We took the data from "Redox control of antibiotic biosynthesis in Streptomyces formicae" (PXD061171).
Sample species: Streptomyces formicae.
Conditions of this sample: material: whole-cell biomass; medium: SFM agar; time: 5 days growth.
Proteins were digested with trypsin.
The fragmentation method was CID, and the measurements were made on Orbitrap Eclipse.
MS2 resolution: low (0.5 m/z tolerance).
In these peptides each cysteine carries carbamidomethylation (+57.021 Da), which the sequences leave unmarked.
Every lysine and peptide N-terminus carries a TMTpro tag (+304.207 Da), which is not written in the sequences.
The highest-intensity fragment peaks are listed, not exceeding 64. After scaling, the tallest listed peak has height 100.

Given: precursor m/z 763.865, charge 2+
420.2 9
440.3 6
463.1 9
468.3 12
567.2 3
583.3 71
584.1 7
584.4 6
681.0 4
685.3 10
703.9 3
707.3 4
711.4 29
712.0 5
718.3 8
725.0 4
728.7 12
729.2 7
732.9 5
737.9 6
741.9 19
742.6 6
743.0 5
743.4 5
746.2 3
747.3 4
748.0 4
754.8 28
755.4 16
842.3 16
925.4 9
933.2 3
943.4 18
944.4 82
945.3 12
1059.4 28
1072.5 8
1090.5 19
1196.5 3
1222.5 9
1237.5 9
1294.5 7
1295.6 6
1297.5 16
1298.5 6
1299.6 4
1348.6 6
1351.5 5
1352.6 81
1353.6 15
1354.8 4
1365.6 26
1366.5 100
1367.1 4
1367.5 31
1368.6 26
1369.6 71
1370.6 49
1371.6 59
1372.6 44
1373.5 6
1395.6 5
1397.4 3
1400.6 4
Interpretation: YDCVTFFDR
Assignment confidence: 0.99
Modified residues: only the fixed ones | Calculated monoisotopic mass: 1525.7196 Da | Share of listed intensity explained: 40% | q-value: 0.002 | From protein: Putative oxidoreductase (Putative secreted protein) (KY5_7082, A0A291QJV4) | Location: 153-161 | Specificity: one end was not made by the enzyme
Peak labels:
y5: 685.3
y7: 944.4
y8: 1059.4
b1: 468.3
b2: 583.3
b4: 842.3
b5: 943.4
b6: 1090.5
b7: 1237.5
b8: 1352.6
y3-NH3: 420.2
y4-NH3: 567.2
b5-H2O: 925.4
b6-H2O: 1072.5
a1: 440.3
prec-H2O++: 754.8
b2 isotope: 584.1
y7 isotope: 945.3
b8 isotope: 1353.6